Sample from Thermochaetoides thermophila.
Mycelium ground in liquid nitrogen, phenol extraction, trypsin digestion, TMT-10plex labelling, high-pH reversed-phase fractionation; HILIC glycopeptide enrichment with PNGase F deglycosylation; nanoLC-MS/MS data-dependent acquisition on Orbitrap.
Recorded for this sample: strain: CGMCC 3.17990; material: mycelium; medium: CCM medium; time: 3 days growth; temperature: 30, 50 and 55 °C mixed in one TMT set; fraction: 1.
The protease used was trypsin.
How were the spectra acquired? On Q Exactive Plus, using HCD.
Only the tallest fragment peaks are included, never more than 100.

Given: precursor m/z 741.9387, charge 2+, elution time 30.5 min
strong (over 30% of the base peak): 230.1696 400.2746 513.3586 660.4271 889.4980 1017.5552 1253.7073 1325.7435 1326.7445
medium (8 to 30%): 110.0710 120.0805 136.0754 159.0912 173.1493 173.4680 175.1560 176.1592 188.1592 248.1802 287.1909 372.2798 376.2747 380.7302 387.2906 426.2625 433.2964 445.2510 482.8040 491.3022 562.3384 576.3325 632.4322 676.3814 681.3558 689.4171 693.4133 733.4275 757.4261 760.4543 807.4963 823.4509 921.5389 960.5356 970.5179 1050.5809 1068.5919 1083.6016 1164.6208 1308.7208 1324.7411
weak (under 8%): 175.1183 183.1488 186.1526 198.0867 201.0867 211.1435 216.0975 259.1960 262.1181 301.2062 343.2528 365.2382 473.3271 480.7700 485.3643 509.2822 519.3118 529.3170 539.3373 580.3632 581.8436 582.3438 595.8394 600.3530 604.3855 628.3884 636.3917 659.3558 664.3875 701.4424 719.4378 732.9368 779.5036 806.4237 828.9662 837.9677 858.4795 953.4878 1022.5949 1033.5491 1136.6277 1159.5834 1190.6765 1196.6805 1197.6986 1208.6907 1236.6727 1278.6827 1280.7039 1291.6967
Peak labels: 120.0805 is imm. F; 230.1696 is tag ion; 259.1960 is a1; 287.1909 is b1; 372.2798 is a2; 376.2747 is y1; 400.2746 is b2; 485.3643 is a3; 513.3586 is b3; 562.3384 is y2; 632.4322 is a4; 659.3558 is y3-NH3; 660.4271 is b4; 676.3814 is y3; 732.9368 is precursor-H2O++; 733.4275 is precursor-NH3++; 779.5036 is a5; 806.4237 is y4-NH3; 807.4963 is b5; 823.4509 is y4; 921.5389 is b6; 953.4878 is y5-NH3; 970.5179 is y5; 1083.6016 is y6; 1196.6805 is y7
Candidate: [+229.1629]-GLLFFNE[+57.0215]K[+229.1629]
Estimated probability: 90%
Mods: a TMT 6/10/11-plex tag on the N-terminus, carbamidomethylation on E7 and a TMT 6/10/11-plex tag on K8 | Formula: C65[13C]8H113N13[15N]2O17 | Calculated monoisotopic mass: 1481.8648 Da | Precursor mass error: -1.3 ppm | Protein's organism: Chaetomium thermophilum | Precursor neutral mass: 1481.863 Da | Residues whose order the peaks leave open: none